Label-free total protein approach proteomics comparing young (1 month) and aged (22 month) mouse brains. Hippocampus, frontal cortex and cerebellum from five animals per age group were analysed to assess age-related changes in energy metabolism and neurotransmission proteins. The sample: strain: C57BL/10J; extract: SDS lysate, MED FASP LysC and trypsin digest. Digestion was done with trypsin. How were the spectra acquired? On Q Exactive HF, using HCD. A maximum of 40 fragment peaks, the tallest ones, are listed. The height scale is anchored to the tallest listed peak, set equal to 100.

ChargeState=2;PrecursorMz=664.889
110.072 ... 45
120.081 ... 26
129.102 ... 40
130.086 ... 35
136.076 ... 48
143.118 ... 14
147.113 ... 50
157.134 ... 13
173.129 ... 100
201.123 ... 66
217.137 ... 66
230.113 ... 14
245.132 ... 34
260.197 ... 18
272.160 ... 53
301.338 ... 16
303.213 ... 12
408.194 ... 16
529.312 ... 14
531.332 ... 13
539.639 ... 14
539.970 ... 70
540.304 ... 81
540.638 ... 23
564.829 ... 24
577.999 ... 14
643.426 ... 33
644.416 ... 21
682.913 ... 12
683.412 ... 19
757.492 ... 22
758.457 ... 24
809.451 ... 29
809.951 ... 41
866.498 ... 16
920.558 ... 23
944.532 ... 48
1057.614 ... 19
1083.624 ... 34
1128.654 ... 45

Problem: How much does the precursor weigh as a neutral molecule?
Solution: 1327.763 Da; that is (m/z − 1.00728) times 2.

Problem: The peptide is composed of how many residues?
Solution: Length: 11 residues.

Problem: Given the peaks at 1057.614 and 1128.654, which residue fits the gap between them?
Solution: They sit 71.040 apart, and that matches alanine (A) (residue mass 71.037).

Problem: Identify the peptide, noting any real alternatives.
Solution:
  TVALWDLRNLK, 0.99

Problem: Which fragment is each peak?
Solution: y(1)-H2O at 129.102; y(1)-NH3 at 130.086; y(1) at 147.113; a(2) at 173.129; b(2) at 201.123; y(2) at 260.197; b(3) at 272.160; y(8) 2+ at 529.312; y(9) 2+ at 564.829; y(5) at 643.426; y(6) at 758.457; y(7) at 944.532; y(8) at 1057.614; y(9) at 1128.654

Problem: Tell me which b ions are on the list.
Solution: b2 and b3.

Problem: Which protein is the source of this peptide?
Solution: Histone-binding protein RBBP4 (Rbbp4, Q60972), residues 297 to 307 (not unique: other genes encoding it, 1).